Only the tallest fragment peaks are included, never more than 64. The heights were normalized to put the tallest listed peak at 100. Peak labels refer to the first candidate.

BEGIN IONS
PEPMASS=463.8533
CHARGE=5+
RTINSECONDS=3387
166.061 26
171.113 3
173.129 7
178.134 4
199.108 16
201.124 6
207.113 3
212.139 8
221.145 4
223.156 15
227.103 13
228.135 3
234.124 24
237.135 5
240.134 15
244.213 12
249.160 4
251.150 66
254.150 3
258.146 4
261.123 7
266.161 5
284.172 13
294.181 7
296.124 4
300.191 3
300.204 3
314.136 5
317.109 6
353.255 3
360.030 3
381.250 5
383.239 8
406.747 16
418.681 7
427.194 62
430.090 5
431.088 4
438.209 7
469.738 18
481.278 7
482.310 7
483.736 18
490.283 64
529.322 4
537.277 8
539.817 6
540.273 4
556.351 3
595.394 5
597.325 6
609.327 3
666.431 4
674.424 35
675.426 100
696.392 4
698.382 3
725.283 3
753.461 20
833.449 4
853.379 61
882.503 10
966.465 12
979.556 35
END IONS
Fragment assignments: int. IG 171.113; int. TV-CO 173.129; int. PE-CO 199.108; int. TV 201.124; int. PE 227.103; int. HV 237.135; int. GTV-H2O 240.134; int. GTV 258.146; y2-H2O 266.161; y2 284.172; int. PES-H2O 296.124; int. PES 314.136; int. SGGD 317.109; y3 383.239; b9-NH3++ 418.681; b9++ 427.194; b4 438.209; y9-H2O++ 481.278; y4 482.310; b10++ 483.736; y9++ 490.283; b5 537.277; y10++ 539.817; b11++ 540.273; y5 595.394; int. PESALV 597.325; y6 666.431; y7 753.461; b9 853.379; y8 882.503; b10 966.465; y9 979.556
Putative IDs:
1) KGDHVSGGDIIGTVPESALVVHK [0.99]
Modifications: none; Elemental formula: C101H167N29O33; Error: +0.9 ppm; Share of listed intensity explained: 53%; Protein match: H(+)-transporting two-sector ATPase (EHI_043010, A0A8U0WNY3); Location: 135-157; Protein's organism: Entamoeba histolytica; Residues the ladder does not order: K1-H4, S6-D9, G12-T13, H22-K23

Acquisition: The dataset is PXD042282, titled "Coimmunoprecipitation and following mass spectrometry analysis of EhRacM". Organism(s): Entamoeba histolytica HM-1:IMSS. Conditions of this sample: strain: HM-1:IMSS; material: trophozoites; genotype: empty vector (pEhEx-HA mock); treatment: DSP crosslinking; medium: BIS medium; extract: anti-HA co-immunoprecipitation eluate. Proteins were digested with trypsin. Acquired on Orbitrap Fusion Lumos.